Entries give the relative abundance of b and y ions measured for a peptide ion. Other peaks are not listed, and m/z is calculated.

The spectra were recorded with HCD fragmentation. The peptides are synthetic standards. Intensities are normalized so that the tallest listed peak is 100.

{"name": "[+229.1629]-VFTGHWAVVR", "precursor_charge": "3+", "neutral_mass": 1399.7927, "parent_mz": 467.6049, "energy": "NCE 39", "ms2": {"175.119": [72, "y1"], "274.187": [13, "y2"], "329.239": [64, "b1"], "373.256": [27, "y3"], "384.219": [10, "y6(2+)"], "386.221": [20, "b5(2+)"], "412.730": [1, "y7(2+)"], "444.293": [100, "y4"], "476.307": [32, "b2"], "479.261": [6, "b6(2+)"], "514.779": [7, "b7(2+)"], "577.355": [33, "b3"], "630.372": [77, "y5"], "634.376": [91, "b4"], "767.431": [3, "y6"], "771.435": [12, "b5"], "824.453": [3, "y7"], "925.500": [2, "y8"], "1072.569": [2, "y9"]}}

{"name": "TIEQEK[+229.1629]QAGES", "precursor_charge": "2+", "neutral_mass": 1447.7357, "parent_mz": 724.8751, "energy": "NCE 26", "ms2": {"215.139": [54, "b2"], "344.182": [17, "b3"], "363.151": [28, "y4"], "491.210": [28, "y5"], "543.803": [36, "b7(2+)"], "553.288": [20, "y8(2+)"], "579.322": [77, "b8(2+)"], "601.283": [24, "b5"], "607.833": [33, "b9(2+)"], "617.809": [59, "y9(2+)"], "672.354": [56, "b10(2+)"], "848.468": [75, "y6"], "958.541": [70, "b6"], "977.510": [58, "y7"], "1086.599": [56, "b7"], "1105.569": [44, "y8"], "1157.636": [28, "b8"], "1234.611": [100, "y9"]}}

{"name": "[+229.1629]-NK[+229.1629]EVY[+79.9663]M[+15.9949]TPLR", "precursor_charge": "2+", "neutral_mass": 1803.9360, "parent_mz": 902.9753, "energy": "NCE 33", "ms2": {"175.119": [95, "y1"], "288.203": [8, "y2"], "344.213": [26, "b1"], "385.256": [100, "y3"], "486.303": [24, "y4"], "701.471": [38, "b2"], "710.851": [10, "b7(2+)"], "731.372": [10, "y9(2+)"], "815.919": [24, "b9(2+)"], "830.514": [66, "b3"], "929.582": [29, "b4"], "975.437": [21, "y7"], "1172.612": [12, "b5"], "1461.737": [14, "y9"], "1630.832": [15, "b9"]}}